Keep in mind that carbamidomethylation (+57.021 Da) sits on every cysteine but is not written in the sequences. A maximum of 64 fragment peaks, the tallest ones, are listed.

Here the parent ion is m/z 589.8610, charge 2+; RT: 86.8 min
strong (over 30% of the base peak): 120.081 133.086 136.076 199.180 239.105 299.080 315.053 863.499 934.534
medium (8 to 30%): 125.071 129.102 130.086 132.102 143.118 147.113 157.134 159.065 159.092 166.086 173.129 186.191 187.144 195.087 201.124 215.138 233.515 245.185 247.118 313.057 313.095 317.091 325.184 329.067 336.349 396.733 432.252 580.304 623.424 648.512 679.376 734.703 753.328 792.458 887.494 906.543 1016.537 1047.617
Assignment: KPEPQVLAALL
Confidence in the match: 0.99
Elemental formula: C55H95N13O15
Theoretical neutral mass: 1177.7071 Da
Mass error: +0.3 ppm
Explained intensity: 27%
Backbone bonds with an ion: 6 of 10
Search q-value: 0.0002
From protein: Importin-4 (IPO4, Q8TEX9)
Position in protein: 976-986
Termini: one end was not made by the enzyme
Fragment ions:
m/z 934.53: b9
m/z 863.50: b8
m/z 679.38: b6
m/z 245.19: y2
m/z 396.73: b7++
m/z 1047.62: b10
m/z 580.30: b5
m/z 325.18: int(PQV)
m/z 906.54: a9
m/z 432.25: b8++
m/z 792.46: b7
m/z 132.10: y1

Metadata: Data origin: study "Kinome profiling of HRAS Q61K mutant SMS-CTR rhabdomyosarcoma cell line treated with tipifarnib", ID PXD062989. Source organism: Homo sapiens. The sample: strain: SMS-CTR; material: rhabdomyosarcoma cell line; genotype: HRAS Q61K mutant; extract: multiplexed kinase inhibitor bead enrichment. The protease here was trypsin. Acquisition details: instrument Q Exactive HF, fragmentation HCD.